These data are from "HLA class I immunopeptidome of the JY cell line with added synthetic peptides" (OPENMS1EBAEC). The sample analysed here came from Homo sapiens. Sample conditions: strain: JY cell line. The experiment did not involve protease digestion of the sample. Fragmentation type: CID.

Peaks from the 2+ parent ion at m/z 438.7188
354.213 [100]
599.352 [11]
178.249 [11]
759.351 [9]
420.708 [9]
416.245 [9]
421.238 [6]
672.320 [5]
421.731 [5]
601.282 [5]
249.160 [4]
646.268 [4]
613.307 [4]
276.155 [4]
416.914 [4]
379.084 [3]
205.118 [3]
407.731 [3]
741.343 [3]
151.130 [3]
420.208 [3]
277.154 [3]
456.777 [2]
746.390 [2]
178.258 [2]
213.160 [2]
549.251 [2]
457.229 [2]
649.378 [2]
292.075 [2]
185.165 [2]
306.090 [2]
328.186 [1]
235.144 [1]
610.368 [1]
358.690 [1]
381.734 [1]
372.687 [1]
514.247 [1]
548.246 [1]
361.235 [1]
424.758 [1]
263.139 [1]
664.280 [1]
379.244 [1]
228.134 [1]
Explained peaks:
759.351 → b8
672.320 → b7
601.282 → b6
646.268 → y7-H2O
276.155 → y3
205.118 → y2
741.343 → b8-H2O
420.208 → y5
213.160 → b2
549.251 → y6
457.229 → b4
185.165 → a2
328.186 → b3
514.247 → b5
664.280 → y7
Interpretation: VLDEGSASV (0.99)
Mods: none
Elemental formula: C36H61N9O16
Mass error: -0.7 ppm
From protein: Dual specificity protein phosphatase 2 (DUSP2, Q05923)
Position in protein: 90-98
Species: Homo sapiens
Measured neutral mass: 875.423 Da